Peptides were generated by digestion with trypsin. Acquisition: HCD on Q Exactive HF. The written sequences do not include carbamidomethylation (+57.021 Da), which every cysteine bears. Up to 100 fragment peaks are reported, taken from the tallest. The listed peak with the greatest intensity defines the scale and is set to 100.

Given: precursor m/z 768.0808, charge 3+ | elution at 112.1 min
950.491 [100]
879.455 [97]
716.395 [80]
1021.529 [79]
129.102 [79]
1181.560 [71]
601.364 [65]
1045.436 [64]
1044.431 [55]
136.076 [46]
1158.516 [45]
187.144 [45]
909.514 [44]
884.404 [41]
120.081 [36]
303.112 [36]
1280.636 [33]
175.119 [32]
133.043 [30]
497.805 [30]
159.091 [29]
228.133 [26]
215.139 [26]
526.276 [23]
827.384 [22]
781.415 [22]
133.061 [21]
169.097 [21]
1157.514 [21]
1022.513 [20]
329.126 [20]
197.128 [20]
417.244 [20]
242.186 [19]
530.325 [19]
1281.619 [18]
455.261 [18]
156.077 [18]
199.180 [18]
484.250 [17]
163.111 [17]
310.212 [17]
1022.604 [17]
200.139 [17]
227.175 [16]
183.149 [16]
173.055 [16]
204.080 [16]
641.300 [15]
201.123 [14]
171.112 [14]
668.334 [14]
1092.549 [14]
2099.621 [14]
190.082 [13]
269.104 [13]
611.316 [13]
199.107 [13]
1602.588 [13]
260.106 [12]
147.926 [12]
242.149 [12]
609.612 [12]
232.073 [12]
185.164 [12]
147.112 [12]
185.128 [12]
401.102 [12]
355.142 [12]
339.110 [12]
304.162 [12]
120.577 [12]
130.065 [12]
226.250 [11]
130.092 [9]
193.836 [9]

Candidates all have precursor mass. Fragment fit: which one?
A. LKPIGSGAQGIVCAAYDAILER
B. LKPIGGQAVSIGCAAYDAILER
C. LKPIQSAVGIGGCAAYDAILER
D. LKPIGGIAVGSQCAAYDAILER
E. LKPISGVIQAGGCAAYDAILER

A, namely LKPIGSGAQGIVCAAYDAILER. The matched b and y ions number 15 for A, 11 for B, 11 for C, 11 for D and 11 for E.

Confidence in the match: 0.99
Fragment ions: 133.043: immonium C(cam) | 136.076: immonium Y | 175.119: y1 | 242.186: b2 | 303.112: int. CAA | 304.162: y2 | 417.244: y3 | 455.261: b10^2+ | 530.325: y4 | 601.364: y5 | 716.395: y6 | 879.455: y7 | 909.514: b10 | 950.491: y8 | 1021.529: y9 | 1022.513: y20-17^2+ | 1022.604: b11 | 1181.560: y10 | 1280.636: y11